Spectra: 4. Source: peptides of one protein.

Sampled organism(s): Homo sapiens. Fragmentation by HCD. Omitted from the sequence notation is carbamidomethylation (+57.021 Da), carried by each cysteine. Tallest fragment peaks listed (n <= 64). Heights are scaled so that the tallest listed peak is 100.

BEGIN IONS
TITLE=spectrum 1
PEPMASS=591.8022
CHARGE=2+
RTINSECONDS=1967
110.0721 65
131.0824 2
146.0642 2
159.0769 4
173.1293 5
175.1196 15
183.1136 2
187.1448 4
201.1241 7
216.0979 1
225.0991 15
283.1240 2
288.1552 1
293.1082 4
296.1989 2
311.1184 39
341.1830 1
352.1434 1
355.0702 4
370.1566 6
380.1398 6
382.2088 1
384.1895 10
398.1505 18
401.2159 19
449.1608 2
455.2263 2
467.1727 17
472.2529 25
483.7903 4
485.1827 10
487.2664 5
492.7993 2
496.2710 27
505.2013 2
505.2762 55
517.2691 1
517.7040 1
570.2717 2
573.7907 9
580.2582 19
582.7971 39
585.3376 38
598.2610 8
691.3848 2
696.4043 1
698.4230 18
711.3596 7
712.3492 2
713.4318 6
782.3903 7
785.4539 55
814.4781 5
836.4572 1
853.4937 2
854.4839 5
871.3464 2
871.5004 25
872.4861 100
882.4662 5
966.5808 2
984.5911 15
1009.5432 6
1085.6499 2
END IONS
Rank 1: [+42.0106]-MHSSILAPER
Estimated confidence: 0.99
Competing matches: n/a
Marked peaks:
m/z 110.0721: imm H
m/z 146.0642: a1
m/z 173.1293: SI-CO internal
m/z 175.1196: y1
m/z 183.1136: SI-H2O internal
m/z 201.1241: SI internal
m/z 225.0991: HS internal
m/z 283.1240: a2
m/z 288.1552: SSI internal
m/z 293.1082: b2-H2O
m/z 311.1184: b2
m/z 370.1566: a3
m/z 380.1398: b3-H2O
m/z 384.1895: y3-NH3
m/z 398.1505: b3
m/z 401.2159: y3
m/z 455.2263: y4-NH3
m/z 467.1727: b4-H2O
m/z 472.2529: y4
m/z 485.1827: b4
m/z 496.2710: y9-H2O++
m/z 505.2762: y9++
m/z 570.2717: a5
m/z 580.2582: b5-H2O
m/z 582.7971: prec-H2O++
m/z 585.3376: y5
m/z 598.2610: b5
m/z 698.4230: y6
m/z 782.3903: b7
m/z 785.4539: y7
m/z 854.4839: y8-H2O
m/z 872.4861: y8
m/z 1009.5432: y9

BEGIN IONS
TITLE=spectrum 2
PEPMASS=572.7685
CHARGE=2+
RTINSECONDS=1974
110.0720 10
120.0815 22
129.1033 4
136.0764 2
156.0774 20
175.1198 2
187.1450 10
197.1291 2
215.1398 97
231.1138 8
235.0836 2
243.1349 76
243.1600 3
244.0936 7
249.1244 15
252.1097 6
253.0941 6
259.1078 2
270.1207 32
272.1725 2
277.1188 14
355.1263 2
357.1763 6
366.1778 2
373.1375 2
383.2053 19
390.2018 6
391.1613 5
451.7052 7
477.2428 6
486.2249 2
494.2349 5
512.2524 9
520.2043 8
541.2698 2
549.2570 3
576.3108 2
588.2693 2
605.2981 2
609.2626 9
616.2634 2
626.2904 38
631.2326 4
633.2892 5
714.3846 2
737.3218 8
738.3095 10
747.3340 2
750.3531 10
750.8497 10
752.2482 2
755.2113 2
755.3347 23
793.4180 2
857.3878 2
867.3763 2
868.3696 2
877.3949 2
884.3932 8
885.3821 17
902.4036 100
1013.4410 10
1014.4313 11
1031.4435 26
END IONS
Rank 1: IEFENELNH
Estimated confidence: 0.99
Competing matches: n/a
Marked peaks:
m/z 110.0720: imm H
m/z 120.0815: imm F
m/z 156.0774: y1
m/z 215.1398: a2
m/z 243.1349: b2
m/z 244.0936: EN internal
m/z 249.1244: EF-CO internal
m/z 252.1097: y2-H2O
m/z 253.0941: y2-NH3
m/z 259.1078: EF-H2O internal
m/z 270.1207: y2
m/z 277.1188: EF internal
m/z 355.1263: ENE-H2O internal
m/z 357.1763: NEL internal
m/z 366.1778: y3-NH3
m/z 373.1375: ENE internal
m/z 383.2053: y3
m/z 390.2018: b3
m/z 391.1613: FEN internal
m/z 451.7052: y7++
m/z 486.2249: ENEL internal
m/z 494.2349: y4-H2O
m/z 512.2524: y4
m/z 520.2043: EFEN internal
m/z 605.2981: a5
m/z 609.2626: y5-NH3
m/z 616.2634: b5-NH3
m/z 626.2904: y5
m/z 633.2892: b5
m/z 737.3218: y6-H2O
m/z 738.3095: y6-NH3
m/z 755.3347: y6
m/z 884.3932: y7-H2O
m/z 885.3821: y7-NH3
m/z 902.4036: y7
m/z 1013.4410: y8-H2O
m/z 1031.4435: y8

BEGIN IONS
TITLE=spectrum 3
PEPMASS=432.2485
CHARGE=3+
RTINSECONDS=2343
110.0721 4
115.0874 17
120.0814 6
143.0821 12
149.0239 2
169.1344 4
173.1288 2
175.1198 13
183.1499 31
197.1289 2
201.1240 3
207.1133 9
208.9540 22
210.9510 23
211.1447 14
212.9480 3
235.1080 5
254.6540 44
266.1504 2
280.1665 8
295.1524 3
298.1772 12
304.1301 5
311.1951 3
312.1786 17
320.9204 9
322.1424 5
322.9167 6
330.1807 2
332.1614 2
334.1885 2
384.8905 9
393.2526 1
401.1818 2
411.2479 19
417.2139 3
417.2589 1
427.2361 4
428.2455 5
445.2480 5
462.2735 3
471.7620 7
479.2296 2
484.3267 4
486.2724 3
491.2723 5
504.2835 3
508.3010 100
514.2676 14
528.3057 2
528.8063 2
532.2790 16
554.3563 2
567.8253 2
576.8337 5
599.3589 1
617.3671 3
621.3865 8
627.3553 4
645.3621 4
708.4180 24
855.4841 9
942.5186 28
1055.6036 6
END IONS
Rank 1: AAPLSFSLPVHR
Estimated confidence: 0.99
Competing matches: n/a
Marked peaks:
m/z 110.0721: imm H
m/z 115.0874: a2
m/z 120.0814: imm F
m/z 143.0821: b2
m/z 169.1344: PV-CO internal
m/z 173.1288: LS-CO internal
m/z 175.1198: y1
m/z 183.1499: PL-CO internal
m/z 197.1289: PV internal
m/z 201.1240: LS internal
m/z 207.1133: SF-CO internal
m/z 211.1447: PL internal
m/z 235.1080: SF internal
m/z 254.6540: y4++
m/z 280.1665: PLS-H2O internal
m/z 295.1524: y2-NH3
m/z 298.1772: PLS internal
m/z 304.1301: SFS-H2O internal
m/z 311.1951: y5++
m/z 312.1786: y2
m/z 322.1424: SFS internal
m/z 334.1885: PVH internal
m/z 384.8905: y10+++
m/z 411.2479: y3
m/z 428.2455: y7++
m/z 445.2480: PLSF internal
m/z 471.7620: y8++
m/z 491.2723: y4-NH3
m/z 508.3010: y4
m/z 528.3057: y9++
m/z 528.8063: y9++ isotope
m/z 532.2790: PLSFS internal
m/z 567.8253: y10-H2O++
m/z 576.8337: y10++
m/z 621.3865: y5
m/z 645.3621: PLSFSL internal
m/z 708.4180: y6
m/z 855.4841: y7
m/z 942.5186: y8
m/z 1055.6036: y9

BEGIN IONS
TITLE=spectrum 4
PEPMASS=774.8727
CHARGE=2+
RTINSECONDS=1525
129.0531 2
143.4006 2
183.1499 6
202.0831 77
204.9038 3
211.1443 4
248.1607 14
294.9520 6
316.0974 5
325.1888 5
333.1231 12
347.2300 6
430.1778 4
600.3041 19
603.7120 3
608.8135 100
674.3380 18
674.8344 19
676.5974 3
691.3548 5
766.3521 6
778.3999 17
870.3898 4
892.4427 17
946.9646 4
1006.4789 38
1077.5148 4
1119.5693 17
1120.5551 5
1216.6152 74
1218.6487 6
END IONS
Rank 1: SNMPLNNSSQEVTK
Estimated confidence: 0.99
Competing matches: n/a
Marked peaks:
m/z 183.1499: PL-CO internal
m/z 202.0831: b2
m/z 211.1443: PL internal
m/z 248.1607: y2
m/z 316.0974: b3-NH3
m/z 325.1888: PLN internal
m/z 333.1231: b3
m/z 347.2300: y3
m/z 430.1778: b4
m/z 600.3041: y11-NH3++
m/z 608.8135: y11++
m/z 674.3380: y12++
m/z 674.8344: y12++ isotope
m/z 691.3548: y6
m/z 766.3521: prec-NH3++
m/z 778.3999: y7
m/z 892.4427: y8
m/z 1006.4789: y9
m/z 1119.5693: y10
m/z 1216.6152: y11

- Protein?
  Uncharacterized protein C3orf62 (C3orf62, Q6ZUJ4).

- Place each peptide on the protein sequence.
  AAPLSFSLPVHR (51-62), MHSSILAPER (122-131), SNMPLNNSSQEVTK (160-173), IEFENELNH (194-202).

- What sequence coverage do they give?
  45 of 267 residues, which is 17%.